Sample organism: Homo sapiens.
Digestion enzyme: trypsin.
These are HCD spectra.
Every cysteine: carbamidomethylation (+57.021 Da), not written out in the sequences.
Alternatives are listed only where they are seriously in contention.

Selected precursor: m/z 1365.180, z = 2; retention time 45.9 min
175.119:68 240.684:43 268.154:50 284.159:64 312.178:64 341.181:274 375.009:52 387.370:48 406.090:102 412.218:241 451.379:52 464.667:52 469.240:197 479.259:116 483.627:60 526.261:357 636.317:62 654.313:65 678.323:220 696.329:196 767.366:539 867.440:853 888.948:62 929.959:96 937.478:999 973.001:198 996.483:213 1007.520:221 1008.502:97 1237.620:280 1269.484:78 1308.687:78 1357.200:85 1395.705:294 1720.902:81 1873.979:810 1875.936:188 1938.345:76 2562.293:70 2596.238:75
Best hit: (+42.01)-AAVGAGGSTAAPGPGAVSAGALEPGTASAAHR (99%)
PTMs: acetylation on the N-terminus
Matched intensity: 64%
Bond coverage: 14 of 31
Protein match: UDP-galactose translocator (SLC35A2, P78381)
Organism: Homo sapiens
Neutral mass: 2728.345 Da
Residues whose order the peaks leave open: A1-V3, S8-A10, G13-V17, S18-A19, G20-L22, P24-A30
Peak assignments: y1 (175.119), y2 (312.178), y9 (867.440), y10 (996.483), y13 (1237.620), y15 (1395.705), y20++ (888.948), y21++ (937.478), y22++ (973.001), b3 (284.159), b4 (341.181), b5 (412.218), b6 (469.240), b7 (526.261), b9-H2O (696.329), b10-H2O (767.366), internal PGPGAV (479.259)